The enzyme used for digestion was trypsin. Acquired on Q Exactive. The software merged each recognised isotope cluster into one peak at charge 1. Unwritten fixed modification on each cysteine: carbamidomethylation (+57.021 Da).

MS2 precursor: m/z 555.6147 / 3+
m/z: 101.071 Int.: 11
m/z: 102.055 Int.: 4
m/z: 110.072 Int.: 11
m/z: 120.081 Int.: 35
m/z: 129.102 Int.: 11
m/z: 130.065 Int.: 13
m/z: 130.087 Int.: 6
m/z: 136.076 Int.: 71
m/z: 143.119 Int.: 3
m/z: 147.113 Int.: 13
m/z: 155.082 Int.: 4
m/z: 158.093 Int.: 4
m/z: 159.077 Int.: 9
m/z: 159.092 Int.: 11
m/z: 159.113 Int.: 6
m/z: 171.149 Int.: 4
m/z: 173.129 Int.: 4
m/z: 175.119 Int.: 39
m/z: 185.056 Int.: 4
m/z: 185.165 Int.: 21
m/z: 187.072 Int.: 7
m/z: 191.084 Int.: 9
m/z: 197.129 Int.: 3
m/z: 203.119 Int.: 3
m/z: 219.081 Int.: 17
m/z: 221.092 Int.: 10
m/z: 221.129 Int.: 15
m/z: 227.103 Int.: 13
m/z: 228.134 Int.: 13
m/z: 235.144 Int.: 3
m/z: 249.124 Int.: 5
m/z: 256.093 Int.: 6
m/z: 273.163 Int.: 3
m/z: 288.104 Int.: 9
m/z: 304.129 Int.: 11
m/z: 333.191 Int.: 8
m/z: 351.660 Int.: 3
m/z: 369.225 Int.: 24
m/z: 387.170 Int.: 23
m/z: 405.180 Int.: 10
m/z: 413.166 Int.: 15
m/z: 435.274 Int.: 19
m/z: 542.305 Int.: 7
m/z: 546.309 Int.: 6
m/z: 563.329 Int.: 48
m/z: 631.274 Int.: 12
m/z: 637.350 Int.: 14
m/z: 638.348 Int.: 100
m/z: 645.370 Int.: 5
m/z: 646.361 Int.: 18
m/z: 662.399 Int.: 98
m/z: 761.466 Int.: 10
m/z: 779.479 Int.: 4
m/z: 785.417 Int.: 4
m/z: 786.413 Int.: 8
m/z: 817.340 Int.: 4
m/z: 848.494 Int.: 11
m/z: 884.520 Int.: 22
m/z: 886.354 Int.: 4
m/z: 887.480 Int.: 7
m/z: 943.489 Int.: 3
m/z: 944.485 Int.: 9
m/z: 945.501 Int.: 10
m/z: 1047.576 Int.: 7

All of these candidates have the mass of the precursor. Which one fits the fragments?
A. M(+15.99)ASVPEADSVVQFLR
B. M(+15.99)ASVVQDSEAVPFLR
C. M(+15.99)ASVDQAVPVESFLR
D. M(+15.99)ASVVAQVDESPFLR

Answer: A (M(+15.99)ASVPEADSVVQFLR). Matched b and y ions: 10 for A, 4 for B, 4 for C and 4 for D.

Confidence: firm, 99%
Peak labels:
ion	m/z
y5	662.40
y4	563.33
y1	175.12
immonium F	120.08
b4-H2O	387.17
y3	435.27
b2	219.08
int(PEAD)	413.17
int(VQ)	228.13
int(PE)	227.10
b6	631.27
immonium Q	101.07
y7	848.49
b4	405.18
y6	761.47
int(AS)	159.08
a2	191.08
b3-H2O	288.10
int(AD)	187.07
y4-NH3	546.31
y5-NH3	645.37
immonium E	102.06
b8	817.34
b2-CH4SO	155.08
b9-H2O	886.35
y1-NH3	158.09
int(VP)	197.13